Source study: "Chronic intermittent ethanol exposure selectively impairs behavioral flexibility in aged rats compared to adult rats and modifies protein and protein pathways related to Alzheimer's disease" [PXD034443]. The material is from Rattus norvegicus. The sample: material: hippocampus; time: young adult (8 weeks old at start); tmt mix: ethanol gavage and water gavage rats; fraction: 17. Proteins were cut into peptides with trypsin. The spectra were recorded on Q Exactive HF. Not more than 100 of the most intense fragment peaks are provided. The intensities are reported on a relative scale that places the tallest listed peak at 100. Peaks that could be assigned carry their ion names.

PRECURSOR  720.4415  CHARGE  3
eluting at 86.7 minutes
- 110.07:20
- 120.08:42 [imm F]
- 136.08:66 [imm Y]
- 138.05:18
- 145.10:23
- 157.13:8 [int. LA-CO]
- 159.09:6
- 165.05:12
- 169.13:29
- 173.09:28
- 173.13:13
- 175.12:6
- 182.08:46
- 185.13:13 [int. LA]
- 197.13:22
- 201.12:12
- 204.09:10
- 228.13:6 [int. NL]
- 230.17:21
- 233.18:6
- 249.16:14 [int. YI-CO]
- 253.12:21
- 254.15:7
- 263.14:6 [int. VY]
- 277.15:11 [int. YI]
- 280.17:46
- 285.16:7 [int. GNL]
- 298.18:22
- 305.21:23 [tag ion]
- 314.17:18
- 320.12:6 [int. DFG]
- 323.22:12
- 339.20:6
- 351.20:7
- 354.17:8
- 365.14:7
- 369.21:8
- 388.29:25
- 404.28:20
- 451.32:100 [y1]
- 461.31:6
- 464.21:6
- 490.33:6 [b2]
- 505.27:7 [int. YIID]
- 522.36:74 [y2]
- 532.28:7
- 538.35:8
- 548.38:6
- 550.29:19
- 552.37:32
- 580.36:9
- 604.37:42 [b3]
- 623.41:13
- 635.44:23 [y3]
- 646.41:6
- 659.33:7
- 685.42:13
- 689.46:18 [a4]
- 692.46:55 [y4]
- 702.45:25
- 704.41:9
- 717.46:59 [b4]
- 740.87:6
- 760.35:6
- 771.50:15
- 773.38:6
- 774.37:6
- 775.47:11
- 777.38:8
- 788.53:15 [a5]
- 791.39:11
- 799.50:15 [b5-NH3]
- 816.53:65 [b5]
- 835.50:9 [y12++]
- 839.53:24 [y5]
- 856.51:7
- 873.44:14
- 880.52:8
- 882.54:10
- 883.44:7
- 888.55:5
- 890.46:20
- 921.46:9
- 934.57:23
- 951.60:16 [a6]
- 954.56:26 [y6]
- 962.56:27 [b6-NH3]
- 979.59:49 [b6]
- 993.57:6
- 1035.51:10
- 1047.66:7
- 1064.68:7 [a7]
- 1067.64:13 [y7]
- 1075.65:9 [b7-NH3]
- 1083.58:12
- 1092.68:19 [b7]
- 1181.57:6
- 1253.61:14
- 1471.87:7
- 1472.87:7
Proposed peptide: K[TMTpro]GNLVYIIDFGLAK[TMTpro]
Certainty: 0.98
Also possible: n/a
Modifications: a TMTpro tag on K1 and a TMTpro tag on K14
Molecular formula: C90[13C]14H169N19[15N]4O25
Calculated monoisotopic mass: 2158.3011 Da
Matched intensity: 50%
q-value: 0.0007
Order taken from the database: K1-G2